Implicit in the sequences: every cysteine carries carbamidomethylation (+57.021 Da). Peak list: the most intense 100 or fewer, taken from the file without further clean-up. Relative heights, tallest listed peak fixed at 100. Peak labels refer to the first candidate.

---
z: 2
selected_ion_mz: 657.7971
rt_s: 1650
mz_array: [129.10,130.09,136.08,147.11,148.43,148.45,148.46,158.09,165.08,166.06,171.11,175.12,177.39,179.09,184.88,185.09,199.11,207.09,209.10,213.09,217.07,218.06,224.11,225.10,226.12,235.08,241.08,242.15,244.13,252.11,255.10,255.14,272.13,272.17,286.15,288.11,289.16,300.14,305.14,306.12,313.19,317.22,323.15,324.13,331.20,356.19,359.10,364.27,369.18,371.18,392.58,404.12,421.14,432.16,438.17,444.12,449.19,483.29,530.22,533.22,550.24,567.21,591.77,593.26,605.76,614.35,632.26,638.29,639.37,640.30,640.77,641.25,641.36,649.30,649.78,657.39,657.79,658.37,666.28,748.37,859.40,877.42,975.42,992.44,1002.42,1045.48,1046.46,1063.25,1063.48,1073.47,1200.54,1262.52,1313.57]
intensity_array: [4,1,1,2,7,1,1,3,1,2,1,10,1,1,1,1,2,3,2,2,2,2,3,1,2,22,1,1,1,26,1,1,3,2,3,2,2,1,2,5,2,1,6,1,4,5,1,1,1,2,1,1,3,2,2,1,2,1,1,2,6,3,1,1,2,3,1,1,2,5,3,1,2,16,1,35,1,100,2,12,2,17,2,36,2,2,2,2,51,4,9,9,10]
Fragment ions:
mz,ion
175.12,y1
289.16,y2
449.19,y3
550.24,y4
649.30,y5
748.37,y6
877.42,y7
992.44,y8
1063.48,y9
1200.54,y10
252.11,b2
323.15,b3
438.17,b4
567.21,b5
666.28,b6
158.09,y1-NH3
272.13,y2-NH3
432.16,y3-NH3
533.22,y4-NH3
859.40,y7-H2O
975.42,y8-NH3
1045.48,y9-H2O
1046.46,y9-NH3
591.77,y10-H2O++
235.08,b2-NH3
305.14,b3-H2O
306.12,b3-NH3
421.14,b4-NH3
224.11,a2
657.79,prec++
209.10,int HA
First choice: NHADEVVTCNR, 0.99
Formula: C51H83N19O20S
Mass error: +1.1 ppm
Bond coverage: 10 of 10
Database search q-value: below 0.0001
Stretches of unproven order: none

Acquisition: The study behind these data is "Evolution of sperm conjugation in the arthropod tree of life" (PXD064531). Experimental condition: organism: Cuerna striata; material: spermatostyles (pooled from several males); extract: SDS-PAGE gel slice, in-gel tryptic digest; fraction: gel slice 2. The proteins underwent trypsin digestion. Spectra from Orbitrap Fusion Lumos.